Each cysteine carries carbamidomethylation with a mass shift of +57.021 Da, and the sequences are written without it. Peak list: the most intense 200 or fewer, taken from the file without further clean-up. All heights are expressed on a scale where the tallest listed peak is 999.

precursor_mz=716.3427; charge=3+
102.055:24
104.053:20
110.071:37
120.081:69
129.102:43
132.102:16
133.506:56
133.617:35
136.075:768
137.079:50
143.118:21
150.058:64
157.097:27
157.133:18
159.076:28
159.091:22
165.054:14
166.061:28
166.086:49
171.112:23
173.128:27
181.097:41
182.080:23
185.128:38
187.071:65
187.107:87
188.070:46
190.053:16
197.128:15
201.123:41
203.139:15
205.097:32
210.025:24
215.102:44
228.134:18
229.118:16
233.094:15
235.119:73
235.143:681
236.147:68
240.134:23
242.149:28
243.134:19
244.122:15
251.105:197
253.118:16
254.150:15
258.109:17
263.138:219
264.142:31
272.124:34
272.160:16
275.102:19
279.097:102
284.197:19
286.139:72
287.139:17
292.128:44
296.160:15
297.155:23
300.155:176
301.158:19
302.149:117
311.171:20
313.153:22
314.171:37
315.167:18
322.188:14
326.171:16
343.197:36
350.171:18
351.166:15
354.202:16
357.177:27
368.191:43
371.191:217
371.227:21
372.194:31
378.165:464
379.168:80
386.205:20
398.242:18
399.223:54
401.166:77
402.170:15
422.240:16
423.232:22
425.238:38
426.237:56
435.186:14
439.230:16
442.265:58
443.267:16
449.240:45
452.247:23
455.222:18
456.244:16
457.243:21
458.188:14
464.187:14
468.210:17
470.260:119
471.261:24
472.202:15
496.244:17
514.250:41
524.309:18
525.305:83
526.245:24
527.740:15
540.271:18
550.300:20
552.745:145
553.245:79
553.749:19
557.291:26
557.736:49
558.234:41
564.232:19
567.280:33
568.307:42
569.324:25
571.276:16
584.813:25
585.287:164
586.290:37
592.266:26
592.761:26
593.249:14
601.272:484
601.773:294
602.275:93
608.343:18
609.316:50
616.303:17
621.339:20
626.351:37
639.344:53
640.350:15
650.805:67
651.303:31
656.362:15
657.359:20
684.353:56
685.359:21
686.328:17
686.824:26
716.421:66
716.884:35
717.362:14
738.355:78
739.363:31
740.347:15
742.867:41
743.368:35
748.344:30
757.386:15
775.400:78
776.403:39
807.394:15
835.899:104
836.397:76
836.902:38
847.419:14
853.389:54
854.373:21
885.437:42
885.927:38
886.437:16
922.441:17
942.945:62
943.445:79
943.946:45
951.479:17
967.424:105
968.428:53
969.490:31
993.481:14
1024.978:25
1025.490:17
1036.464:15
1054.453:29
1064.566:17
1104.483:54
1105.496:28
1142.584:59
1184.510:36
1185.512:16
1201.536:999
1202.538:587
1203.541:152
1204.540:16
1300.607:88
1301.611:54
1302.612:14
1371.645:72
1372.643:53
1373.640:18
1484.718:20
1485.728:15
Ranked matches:
- VYDVGELAVPHNDEWTRF 0.99
Calculated monoisotopic mass: 2146.0120 Da; Mass error: -2.7 ppm; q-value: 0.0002; Protein: Cytoplasmic dynein 1 intermediate chain 1 (DYNC1I1, O14576); Taxon: Homo sapiens; Precursor neutral mass: 2146.006 Da; Order taken from the database: V1-Y2
Labelled peaks:
102.06 → imm(E)
110.07 → imm(H)
120.08 → imm(F)
129.10 → internal VG-CO
136.08 → imm(Y)
137.08 → imm(Y) isotope
143.12 → internal AV-CO
157.10 → internal VG
157.13 → internal LA-CO
159.08 → internal GE-CO
159.09 → imm(W)
166.09 → y1
171.11 → internal AV
185.13 → internal LA
187.07 → internal GE
187.11 → internal DV-CO
197.13 → internal VP
215.10 → internal DV
235.12 → internal PH
235.14 → a2
236.15 → a2 isotope
243.13 → internal EL
263.14 → b2
264.14 → b2 isotope
272.12 → internal DVG
279.10 → internal YD
284.20 → internal LAV
286.14 → internal VGE
296.16 → internal ELA-H2O
300.16 → internal GEL
301.16 → internal GEL isotope
314.17 → internal ELA
322.19 → y2
350.17 → a3
371.19 → internal GELA
372.19 → internal GELA isotope
378.17 → b3
379.17 → b3 isotope
399.22 → internal VGEL
401.17 → internal DVGE
402.17 → internal DVGE isotope
423.23 → y3
435.19 → internal YDVG
464.19 → internal PHND
552.75 → y8++
553.25 → y8++ isotope
553.75 → y8++ 2nd isotope
592.27 → y9-H2O++
592.76 → y9-NH3++
601.27 → y9++
601.77 → y9++ isotope
602.28 → y9++ 2nd isotope
609.32 → y4
650.81 → y10++
651.30 → y10++ isotope
686.33 → y11++
686.82 → y11++ isotope
738.36 → y5
739.36 → y5 isotope
742.87 → y12++
743.37 → y12++ isotope
807.39 → y13++
835.90 → y14++
836.40 → y14++ isotope
836.90 → y14++ 2nd isotope
847.42 → b8
853.39 → y6
885.44 → y15++
942.95 → y16++
943.45 → y16++ isotope
943.95 → y16++ 2nd isotope
967.42 → y7
968.43 → y7 isotope
1104.48 → y8
1105.50 → y8 isotope
1184.51 → y9-NH3
1185.51 → y9-NH3 isotope
1201.54 → y9
1202.54 → y9 isotope
1203.54 → y9 2nd isotope
1204.54 → y9 3rd isotope
1300.61 → y10
1301.61 → y10 isotope
1302.61 → y10 2nd isotope
1371.65 → y11
1372.64 → y11 isotope
1373.64 → y11 2nd isotope
1484.72 → y12
1485.73 → y12 isotope

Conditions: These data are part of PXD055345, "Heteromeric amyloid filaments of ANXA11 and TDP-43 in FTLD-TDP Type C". The biological material was derived from Homo sapiens. Conditions of this sample: material: prefrontal cortex, sarkosyl-insoluble filament extract; clinical group: FTLD-TDP type C; extract: sarkosyl-insoluble, chymotrypsin digest; fraction: 1. Enzyme used for proteolysis: chymotrypsin. Precursors were fragmented using HCD; instrument: Q Exactive Plus.